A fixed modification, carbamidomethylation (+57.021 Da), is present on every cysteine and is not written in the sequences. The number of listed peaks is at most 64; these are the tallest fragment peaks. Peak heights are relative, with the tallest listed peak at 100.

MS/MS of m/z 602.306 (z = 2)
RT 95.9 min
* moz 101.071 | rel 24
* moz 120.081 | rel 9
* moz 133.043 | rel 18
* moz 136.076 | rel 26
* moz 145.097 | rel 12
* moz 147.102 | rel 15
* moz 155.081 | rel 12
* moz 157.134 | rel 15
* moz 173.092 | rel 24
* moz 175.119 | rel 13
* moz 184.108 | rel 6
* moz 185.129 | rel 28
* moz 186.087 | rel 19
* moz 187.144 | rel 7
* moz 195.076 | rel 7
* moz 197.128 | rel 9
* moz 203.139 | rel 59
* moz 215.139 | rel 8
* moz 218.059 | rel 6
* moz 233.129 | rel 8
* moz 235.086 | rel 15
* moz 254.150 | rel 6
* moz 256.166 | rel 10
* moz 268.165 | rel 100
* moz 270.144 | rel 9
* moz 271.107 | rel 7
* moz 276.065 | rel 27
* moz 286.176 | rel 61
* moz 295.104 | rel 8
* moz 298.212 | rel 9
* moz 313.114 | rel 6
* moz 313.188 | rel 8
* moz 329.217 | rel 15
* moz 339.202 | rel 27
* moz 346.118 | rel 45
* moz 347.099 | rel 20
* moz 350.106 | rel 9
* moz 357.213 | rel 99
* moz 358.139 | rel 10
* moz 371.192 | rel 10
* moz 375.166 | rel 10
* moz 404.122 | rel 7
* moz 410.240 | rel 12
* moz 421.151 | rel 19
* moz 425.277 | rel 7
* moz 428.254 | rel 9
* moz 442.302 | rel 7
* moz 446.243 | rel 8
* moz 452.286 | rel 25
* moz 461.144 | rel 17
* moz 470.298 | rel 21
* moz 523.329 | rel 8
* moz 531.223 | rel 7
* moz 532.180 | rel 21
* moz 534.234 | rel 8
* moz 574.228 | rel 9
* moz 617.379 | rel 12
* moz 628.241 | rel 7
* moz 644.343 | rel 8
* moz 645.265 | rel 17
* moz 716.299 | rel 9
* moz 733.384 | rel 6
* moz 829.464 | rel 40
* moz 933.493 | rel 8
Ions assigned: 203.139 is y2; 173.092 is b2; 286.176 is b3; 357.213 is b4; 470.298 is b5; 185.129 is y2-H2O; 313.188 is y3-H2O; 371.192 is y4-NH3; 531.223 is y5-NH3; 645.265 is y6-H2O; 716.299 is y7-H2O; 155.081 is b2-H2O; 268.165 is b3-H2O; 339.202 is b4-H2O; 452.286 is b5-H2O; 523.329 is b6-H2O; 145.097 is a2; 329.217 is a4; 442.302 is a5; 186.087 is int(GQ); 187.144 is int(TI-CO); 197.128 is int(TI-H2O); 215.139 is int(TI); 218.059 is int(CG); 256.166 is int(AIA); 276.065 is int(DC); 298.212 is int(IAI); 346.118 is int(CGQ); 347.099 is int(ADC); 404.122 is int(ADCG); 461.144 is int(DCGQ); 101.071 is imm(Q); 133.043 is imm(C(cam))
Leading candidate: ATIAIADCGQLA, 90%
PTMs: only the fixed ones; Molecular formula: C50H86N14O18S; Calculated monoisotopic mass: 1202.5965 Da; Intensity explained: 69%; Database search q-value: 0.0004; From protein: Peptidyl-prolyl cis-trans isomerase (CHLRE_01g002300v5, A8JD64); Position in protein: 161-172; Species: Chlamydomonas reinhardtii; Order taken from the database: A1-T2, A6-Q10, L11-A12

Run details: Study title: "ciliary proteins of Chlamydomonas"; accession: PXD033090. The sample originates from Chlamydomonas reinhardtii. Sample details: strain: 21gr (CC-1690, mt+); genotype: wild type; material: cilia. Enzyme: trypsin. The fragmentation method was HCD, and the measurements were made on Q Exactive HF.